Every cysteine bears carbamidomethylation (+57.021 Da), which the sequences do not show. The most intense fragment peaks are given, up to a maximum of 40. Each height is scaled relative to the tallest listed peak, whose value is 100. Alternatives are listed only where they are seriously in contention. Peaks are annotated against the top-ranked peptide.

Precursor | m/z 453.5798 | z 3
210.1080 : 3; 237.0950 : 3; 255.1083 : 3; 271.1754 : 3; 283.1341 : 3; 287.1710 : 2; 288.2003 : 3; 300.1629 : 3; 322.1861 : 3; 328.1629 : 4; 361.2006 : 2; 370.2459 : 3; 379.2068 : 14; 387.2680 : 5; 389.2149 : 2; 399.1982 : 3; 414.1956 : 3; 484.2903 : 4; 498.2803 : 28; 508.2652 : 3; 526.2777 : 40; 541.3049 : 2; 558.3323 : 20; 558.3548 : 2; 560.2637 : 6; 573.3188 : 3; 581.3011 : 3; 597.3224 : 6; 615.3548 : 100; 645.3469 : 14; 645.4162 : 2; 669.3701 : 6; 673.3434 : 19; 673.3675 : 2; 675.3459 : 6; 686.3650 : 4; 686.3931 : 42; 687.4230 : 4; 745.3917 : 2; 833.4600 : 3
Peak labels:
- 288.20: y(2)
- 387.27: y(3)
- 558.33: y(5)
- 615.35: y(6)
- 686.39: y(7)
- 833.46: y(8)
- 322.19: b(3)
- 379.21: b(4)
- 526.28: b(5)
- 673.34: b(6)
- 271.18: y(2)-NH3
- 370.25: y(3)-NH3
- 484.29: y(4)-NH3
- 541.30: y(5)-NH3
- 669.37: y(7)-NH3
- 361.20: b(4)-H2O
- 508.27: b(5)-H2O
- 498.28: a(5)
- 645.35: a(6)
- 328.16: int GGNV
- 389.21: int ALGF
Rank 1: HALGFFAGGNVIR - 99%
Mods: none
Molecular formula: C63H95N19O15
Monoisotopic mass: 1357.7255 Da
Error: -5.8 ppm

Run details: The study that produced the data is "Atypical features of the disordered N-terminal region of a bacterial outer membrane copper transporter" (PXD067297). Species: Caulobacter vibrioides NA1000. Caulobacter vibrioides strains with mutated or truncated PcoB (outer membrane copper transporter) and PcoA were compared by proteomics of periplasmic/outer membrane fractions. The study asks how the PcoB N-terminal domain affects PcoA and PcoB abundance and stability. Digestion enzyme: trypsin. Mass spectrometer used: timsTOF Pro.